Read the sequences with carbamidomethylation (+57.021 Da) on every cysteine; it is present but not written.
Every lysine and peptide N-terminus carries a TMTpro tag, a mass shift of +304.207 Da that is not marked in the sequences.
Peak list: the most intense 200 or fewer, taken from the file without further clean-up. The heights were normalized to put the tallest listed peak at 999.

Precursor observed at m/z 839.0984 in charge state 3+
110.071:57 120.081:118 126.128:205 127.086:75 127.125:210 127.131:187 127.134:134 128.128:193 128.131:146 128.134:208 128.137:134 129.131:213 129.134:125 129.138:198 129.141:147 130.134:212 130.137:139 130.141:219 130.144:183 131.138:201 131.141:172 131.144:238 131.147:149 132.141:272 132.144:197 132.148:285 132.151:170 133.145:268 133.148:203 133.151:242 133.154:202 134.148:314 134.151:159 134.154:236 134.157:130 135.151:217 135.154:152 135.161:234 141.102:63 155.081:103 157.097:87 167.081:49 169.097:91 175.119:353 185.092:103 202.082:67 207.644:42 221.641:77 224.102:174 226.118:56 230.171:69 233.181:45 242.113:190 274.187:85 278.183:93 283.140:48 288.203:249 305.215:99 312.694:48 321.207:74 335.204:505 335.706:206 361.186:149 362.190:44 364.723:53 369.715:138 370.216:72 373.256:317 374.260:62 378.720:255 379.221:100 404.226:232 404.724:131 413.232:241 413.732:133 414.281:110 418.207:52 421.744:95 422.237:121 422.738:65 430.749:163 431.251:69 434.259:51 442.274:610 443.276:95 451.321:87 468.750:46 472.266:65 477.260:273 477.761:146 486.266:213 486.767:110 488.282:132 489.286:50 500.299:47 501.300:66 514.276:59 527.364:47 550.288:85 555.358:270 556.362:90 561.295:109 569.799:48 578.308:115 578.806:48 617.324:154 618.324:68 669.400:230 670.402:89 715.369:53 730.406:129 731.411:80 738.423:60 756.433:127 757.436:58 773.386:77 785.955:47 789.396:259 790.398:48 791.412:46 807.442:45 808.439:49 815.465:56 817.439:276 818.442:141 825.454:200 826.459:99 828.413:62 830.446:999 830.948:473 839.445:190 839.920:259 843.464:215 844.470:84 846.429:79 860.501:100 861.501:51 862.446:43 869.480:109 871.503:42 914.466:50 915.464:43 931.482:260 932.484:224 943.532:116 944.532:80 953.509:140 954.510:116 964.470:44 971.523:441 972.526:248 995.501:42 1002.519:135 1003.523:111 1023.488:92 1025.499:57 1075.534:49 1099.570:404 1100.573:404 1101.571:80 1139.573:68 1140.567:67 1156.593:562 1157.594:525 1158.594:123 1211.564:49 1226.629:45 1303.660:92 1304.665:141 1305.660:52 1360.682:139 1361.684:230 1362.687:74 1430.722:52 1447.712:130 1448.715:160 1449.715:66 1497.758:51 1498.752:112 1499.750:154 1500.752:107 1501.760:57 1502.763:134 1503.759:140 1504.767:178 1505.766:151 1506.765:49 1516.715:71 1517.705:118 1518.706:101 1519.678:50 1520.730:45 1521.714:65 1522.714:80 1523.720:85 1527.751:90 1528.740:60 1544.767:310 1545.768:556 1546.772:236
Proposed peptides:
1. HLNSSQPSGFGPANSLEDVVR: 99%
Mods: only the fixed ones | Molecular formula: C102[13C]7H172N30[15N]2O36 | Precursor mass error: -2.1 ppm | Explained intensity: 75% | Protein's organism: Homo sapiens | Observed mass: 2514.273 Da | Order not fixed by the main ion series: none
Peak assignments:
b1: 442.274
y11: 1156.593
y15+i: 1545.768
y11+i: 1157.594
b3^2: 335.204
b6: 971.523
y10+i: 1100.573
y10: 1099.570
y1: 175.119
y3: 373.256
reporter ion: 134.148
y15: 1544.767
reporter ion: 132.148
y7: 817.439
b6-H2O^2: 477.260
reporter ion: 132.141
b2: 555.358
reporter ion: 133.145
y8: 931.482
b4^2: 378.720
b6+i: 972.526
reporter ion: 133.151
b5-H2O^2: 413.232
reporter ion: 131.144
y15+2i: 1546.772
reporter ion: 134.154
reporter ion: 135.161
b3: 669.400
y13+i: 1361.684
y8+i: 932.484
reporter ion: 130.141
reporter ion: 135.151
b5: 843.464
reporter ion: 129.131
b6^2: 486.266
reporter ion: 130.134
reporter ion: 127.125
reporter ion: 128.134
b3^2+i: 335.706
reporter ion: 126.128
reporter ion: 133.148
reporter ion: 133.154
reporter ion: 131.138
b5-H2O: 825.454
reporter ion: 129.138
reporter ion: 132.144
reporter ion: 128.128
internal PSG: 242.113
reporter ion: 127.131
reporter ion: 130.144
internal PSG-H2O: 224.102
reporter ion: 131.141
reporter ion: 132.151
y14+i: 1448.715
reporter ion: 134.151
y5: 617.324
reporter ion: 135.154
reporter ion: 131.147
reporter ion: 129.141
reporter ion: 128.131
b6-H2O^2+i: 477.761
y7+i: 818.442
y12+i: 1304.665
b6-H2O: 953.509
reporter ion: 130.137
y13: 1360.682
b4-H2O^2: 369.715
y9: 1002.519
reporter ion: 127.134
reporter ion: 128.137
b5-H2O^2+i: 413.732
y4: 488.282
reporter ion: 134.157
y14: 1447.712
y6: 730.406
b4: 756.433
reporter ion: 129.134
y11+2i: 1158.594
b5^2: 422.237
imm F: 120.081
a6: 943.532
b6-H2O+i: 954.510
b8^2: 578.308
y9+i: 1003.523
a1: 414.281
b6^2+i: 486.767
internal PS: 185.092
internal GP: 155.081
b4^2+i: 379.221
whole tag: 305.215
b5-H2O+i: 826.459
b1+i: 443.276
b2^2: 278.183
y12: 1303.660
internal PA: 169.097
y15-NH3: 1527.751
b2+i: 556.362
b3+i: 670.402
internal PS-CO: 157.097
y10^2: 550.288
y2: 274.187
b5+i: 844.470
y6+i: 731.411
y10+2i: 1101.571
a6+i: 944.532
b1^2: 221.641
internal GP-CO: 127.086
y13+2i: 1362.687
b4-H2O^2+i: 370.216
y11-NH3: 1139.573
y5+i: 618.324
y11-NH3+i: 1140.567
internal NS: 202.082
y14+2i: 1449.715
b5^2+i: 422.738
internal PA-CO: 141.102
y3+i: 374.260
y16-NH3^2: 828.413
b4-H2O: 738.423
b4+i: 757.436
imm H: 110.071
a5: 815.465
internal QP: 226.118
y12+2i: 1305.660
y4+i: 489.286
y8-NH3: 914.466
internal PS-H2O: 167.081
b8^2+i: 578.806
internal PAN: 283.140
b8-NH3^2: 569.799
a2: 527.364
y8-NH3+i: 915.464

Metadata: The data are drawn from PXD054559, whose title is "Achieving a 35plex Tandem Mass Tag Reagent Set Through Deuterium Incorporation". The sample comes from Homo sapiens. Sample details: material: cells. Digestion was done with trypsin. Acquired with HCD fragmentation.